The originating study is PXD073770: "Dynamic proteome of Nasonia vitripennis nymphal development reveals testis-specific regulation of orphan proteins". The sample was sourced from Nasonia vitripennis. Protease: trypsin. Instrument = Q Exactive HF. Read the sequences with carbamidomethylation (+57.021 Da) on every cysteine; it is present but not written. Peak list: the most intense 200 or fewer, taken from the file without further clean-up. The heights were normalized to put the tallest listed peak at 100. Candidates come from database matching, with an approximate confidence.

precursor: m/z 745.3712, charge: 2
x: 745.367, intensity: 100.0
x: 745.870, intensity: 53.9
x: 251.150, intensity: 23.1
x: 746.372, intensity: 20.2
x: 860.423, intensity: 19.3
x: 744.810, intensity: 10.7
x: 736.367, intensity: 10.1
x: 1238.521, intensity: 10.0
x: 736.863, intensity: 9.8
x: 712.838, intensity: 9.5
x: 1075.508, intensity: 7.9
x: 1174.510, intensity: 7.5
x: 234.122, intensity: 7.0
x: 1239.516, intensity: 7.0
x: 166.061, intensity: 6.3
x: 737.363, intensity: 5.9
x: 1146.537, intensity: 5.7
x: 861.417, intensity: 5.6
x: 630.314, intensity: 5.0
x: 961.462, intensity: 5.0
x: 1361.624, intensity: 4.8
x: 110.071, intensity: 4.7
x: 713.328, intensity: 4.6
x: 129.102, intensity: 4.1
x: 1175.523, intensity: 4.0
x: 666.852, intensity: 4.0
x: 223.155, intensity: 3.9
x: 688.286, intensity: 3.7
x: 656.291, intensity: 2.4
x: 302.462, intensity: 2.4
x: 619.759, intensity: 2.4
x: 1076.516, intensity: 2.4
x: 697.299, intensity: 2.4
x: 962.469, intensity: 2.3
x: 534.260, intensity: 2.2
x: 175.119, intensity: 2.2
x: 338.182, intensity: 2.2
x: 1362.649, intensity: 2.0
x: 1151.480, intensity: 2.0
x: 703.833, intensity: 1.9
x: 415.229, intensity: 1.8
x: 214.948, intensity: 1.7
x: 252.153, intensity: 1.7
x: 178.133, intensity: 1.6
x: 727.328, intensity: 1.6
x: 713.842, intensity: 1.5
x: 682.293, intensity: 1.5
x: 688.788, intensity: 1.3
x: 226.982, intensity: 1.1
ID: KGSAANTPTQSASNR (confident, 99%)
Mods: none
Elemental formula: C58H100N22O24
Matched intensity: 64%
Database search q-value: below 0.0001
Precursor neutral mass: 1488.728 Da
Residues the ladder does not order: G2-A4, P8-Q10, S11-N14
Peak identities: 175.119: y1 | 415.229: b5 | 534.260: y5 | 630.314: b7 | 736.367: prec-H2O++ | 736.863: prec-H2O++ isotope | 737.363: prec-H2O++ 2nd isotope | 745.367: prec++ | 745.870: prec++ isotope | 746.372: prec++ 2nd isotope | 860.423: y8 | 961.462: y9 | 962.469: y9 isotope | 1075.508: y10 | 1076.516: y10 isotope | 1146.537: y11 | 1361.624: y14